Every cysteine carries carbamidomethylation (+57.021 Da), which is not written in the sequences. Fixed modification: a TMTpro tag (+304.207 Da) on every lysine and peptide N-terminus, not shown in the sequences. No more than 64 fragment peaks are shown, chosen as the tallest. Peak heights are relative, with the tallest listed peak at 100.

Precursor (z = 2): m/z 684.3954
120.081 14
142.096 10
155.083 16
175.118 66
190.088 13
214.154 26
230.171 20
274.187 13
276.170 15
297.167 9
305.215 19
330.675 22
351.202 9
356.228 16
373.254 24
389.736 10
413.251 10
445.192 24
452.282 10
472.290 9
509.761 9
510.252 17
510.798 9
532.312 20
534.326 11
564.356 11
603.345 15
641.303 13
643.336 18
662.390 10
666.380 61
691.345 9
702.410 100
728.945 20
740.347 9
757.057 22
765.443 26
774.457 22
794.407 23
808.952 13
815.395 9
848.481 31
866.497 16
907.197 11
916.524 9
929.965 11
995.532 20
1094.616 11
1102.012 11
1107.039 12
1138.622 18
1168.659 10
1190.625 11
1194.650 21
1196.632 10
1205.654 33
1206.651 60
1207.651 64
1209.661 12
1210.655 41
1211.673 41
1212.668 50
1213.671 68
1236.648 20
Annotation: 175.118 y(1) +R, 274.187 y(2) +V, 373.254 y(3) +V, 603.345 y(5) +TE, 702.410 y(6) +V, 916.524 y(8) +VD, 452.282 b(1) +F, 666.380 b(3) +VD, 765.443 b(4) +V, 866.497 b(5) +T, 995.532 b(6) +E, 1094.616 b(7) +V, 356.228 y(3)-17, 848.481 b(5)-18, 445.192 internal DVTE, 120.081 immonium F, 305.215 whole tag
Proposed peptide: FVDVTEVVR [0.99]
Modified residues: only the fixed ones
Chemical formula: C56[13C]7H103N13[15N]2O18
Monoisotopic mass: 1366.7781 Da
Share of listed intensity explained: 34%
Order not fixed by the main ion series: V2-D3

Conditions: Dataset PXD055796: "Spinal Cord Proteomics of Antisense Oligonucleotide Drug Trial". Species of origin: Homo sapiens. The sample: run type: fraction series; material: spinal cord tissue; extract: high-pH reversed-phase peptide fraction; fraction: 86. Digestion protease: trypsin. Acquisition: HCD on Orbitrap Astral.